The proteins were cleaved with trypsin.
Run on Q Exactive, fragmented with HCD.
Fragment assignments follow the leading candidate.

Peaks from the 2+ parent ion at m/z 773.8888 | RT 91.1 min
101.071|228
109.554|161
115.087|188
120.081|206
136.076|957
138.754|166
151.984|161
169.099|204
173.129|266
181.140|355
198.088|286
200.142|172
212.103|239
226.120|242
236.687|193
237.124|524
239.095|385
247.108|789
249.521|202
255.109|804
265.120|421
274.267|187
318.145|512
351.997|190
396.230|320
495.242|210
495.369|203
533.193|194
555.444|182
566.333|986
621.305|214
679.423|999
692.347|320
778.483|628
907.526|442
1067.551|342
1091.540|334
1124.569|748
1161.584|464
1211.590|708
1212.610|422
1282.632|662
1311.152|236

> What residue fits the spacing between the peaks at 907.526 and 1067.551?
The peaks are 160.025 apart, matching cysteine (C) with carbamidomethylation with residue mass 160.031.

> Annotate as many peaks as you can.
- 181.140: y_1
- 396.230: y_3
- 566.333: y_5
- 679.423: y_6
- 778.483: y_7
- 907.526: y_8
- 1067.551: y_9
- 1124.569: y_10
- 1211.590: y_11
- 1282.632: y_12
- 692.347: y_13^2
- 265.120: b_2
- 247.108: b_2-18
- 318.145: b_3-18
- 237.124: a_2
- 136.076: imm Y

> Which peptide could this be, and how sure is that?
YTASGC(cam)EVIAVNTR(+6) - confident

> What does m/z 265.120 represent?
Ion b_2 is the peak at m/z 265.120: the first 2 residues (YT), charge 1+.

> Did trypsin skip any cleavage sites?
Zero.

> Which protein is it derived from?
Lysine-specific histone demethylase 1A (KDM1A, O60341), residues 595 to 608.

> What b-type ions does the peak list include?
b2.